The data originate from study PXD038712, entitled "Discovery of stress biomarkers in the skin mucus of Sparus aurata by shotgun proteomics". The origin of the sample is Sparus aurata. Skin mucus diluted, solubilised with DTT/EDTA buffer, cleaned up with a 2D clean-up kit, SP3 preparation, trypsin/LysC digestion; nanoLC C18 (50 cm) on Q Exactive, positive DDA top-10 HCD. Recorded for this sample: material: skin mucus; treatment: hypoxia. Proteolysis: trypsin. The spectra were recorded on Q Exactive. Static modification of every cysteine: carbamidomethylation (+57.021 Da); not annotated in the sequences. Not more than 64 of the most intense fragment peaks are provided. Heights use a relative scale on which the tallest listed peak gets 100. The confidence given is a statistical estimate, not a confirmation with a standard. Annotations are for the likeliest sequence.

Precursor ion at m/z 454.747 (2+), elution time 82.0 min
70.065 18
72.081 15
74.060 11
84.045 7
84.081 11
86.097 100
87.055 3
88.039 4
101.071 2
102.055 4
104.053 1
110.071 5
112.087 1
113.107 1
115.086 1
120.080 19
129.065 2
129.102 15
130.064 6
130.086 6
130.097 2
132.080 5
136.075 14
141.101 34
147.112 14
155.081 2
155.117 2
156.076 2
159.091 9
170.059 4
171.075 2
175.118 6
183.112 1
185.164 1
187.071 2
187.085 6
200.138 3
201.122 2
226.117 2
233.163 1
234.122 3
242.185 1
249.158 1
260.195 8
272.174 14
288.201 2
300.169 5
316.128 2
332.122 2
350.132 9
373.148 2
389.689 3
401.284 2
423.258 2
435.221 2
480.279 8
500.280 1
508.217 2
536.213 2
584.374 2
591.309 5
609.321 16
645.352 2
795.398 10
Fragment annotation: immonium E-H2O (84.045), immonium K-NH3 (84.081), immonium L/I (86.097), immonium E (102.055), y1-H2O (129.102), y1-NH3 (130.086), immonium Y (136.075), y1 (147.112), immonium W (159.091), int(EG) (187.071), y2-H2O (242.185), y2 (260.195), a2 (272.174), b2 (300.169), int(WE) (316.128), int(EGY-H2O) (332.122), int(EGY) (350.132), int(WEG) (373.148), y6-NH3²⁺ (389.689), y3 (423.258), y4 (480.279), int(WEGY) (536.213), y5-H2O (591.309), y5 (609.321), y6 (795.398)
Possible peptides:
1. LWEGYLK [99%]
Intensity explained: 60%; Backbone bonds with an ion: 6 of 6; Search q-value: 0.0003; Neutral mass: 907.479 Da; Residues the ladder does not order: none